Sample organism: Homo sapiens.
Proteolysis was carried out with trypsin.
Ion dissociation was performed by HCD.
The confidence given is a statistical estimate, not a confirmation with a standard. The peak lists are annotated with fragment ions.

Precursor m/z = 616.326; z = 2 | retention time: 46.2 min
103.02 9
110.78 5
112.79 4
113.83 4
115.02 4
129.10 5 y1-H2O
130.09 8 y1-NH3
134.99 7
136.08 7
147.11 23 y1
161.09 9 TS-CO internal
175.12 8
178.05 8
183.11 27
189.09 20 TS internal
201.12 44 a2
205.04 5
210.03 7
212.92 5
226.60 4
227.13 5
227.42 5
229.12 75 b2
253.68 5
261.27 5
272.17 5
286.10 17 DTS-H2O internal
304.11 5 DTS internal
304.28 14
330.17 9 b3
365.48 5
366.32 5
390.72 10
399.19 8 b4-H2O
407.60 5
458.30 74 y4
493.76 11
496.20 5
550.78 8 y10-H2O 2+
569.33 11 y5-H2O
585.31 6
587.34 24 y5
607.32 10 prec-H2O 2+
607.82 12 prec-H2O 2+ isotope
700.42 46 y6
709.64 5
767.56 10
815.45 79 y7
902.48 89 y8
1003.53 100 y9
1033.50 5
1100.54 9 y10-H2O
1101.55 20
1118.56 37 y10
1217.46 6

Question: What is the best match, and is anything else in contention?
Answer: LDTSDLEPTLK, probability 0.99